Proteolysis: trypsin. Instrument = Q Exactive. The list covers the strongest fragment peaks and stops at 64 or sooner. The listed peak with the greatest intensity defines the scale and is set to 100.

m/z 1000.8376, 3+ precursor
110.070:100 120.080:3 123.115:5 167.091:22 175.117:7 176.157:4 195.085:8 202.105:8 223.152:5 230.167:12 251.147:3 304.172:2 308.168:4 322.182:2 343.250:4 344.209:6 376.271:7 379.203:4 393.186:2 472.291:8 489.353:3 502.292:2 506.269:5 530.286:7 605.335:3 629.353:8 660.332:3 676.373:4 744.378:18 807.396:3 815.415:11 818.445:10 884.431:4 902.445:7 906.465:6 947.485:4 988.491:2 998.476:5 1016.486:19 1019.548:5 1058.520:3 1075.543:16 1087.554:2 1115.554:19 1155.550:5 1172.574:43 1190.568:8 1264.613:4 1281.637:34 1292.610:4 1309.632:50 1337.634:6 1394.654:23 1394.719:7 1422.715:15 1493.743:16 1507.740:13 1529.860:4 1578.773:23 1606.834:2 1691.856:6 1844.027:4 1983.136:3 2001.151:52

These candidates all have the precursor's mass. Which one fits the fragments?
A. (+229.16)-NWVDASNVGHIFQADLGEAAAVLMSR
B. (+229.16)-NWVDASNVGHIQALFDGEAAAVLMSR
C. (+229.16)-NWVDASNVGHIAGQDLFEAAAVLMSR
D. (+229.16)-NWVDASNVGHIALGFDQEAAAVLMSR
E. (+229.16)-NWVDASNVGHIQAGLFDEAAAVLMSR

The answer is D. Matches among the b and y ions: 20 for A, 20 for B, 22 for C, 27 for D and 20 for E.

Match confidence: confident
Fragment matches:
imm. H 110.070
imm. F 120.080
internal GH-CO 167.091
y1 175.117
internal GH 195.085
internal HI-CO 223.152
tag ion 230.167
internal HI 251.147
internal GHI 308.168
internal HIA 322.182
b1 344.209
internal GHIA 379.203
y3 393.186
a2 502.292
y4 506.269
b2 530.286
y5 605.335
b3 629.353
y6 676.373
b4 744.378
b5 815.415
y8 818.445
b6-H2O 884.431
b6 902.445
y9 947.485
a7 988.491
b7-H2O 998.476
b7 1016.486
y10-NH3 1058.520
y10 1075.543
a8 1087.554
b8 1115.554
b9-NH3 1155.550
b9 1172.574
y11 1190.568
a10 1281.637
b10-NH3 1292.610
b10 1309.632
y12 1337.634
y13 1394.654
a11 1394.719
b11 1422.715
b12 1493.743
y14 1507.740
y15 1578.773
b13 1606.834
y16 1691.856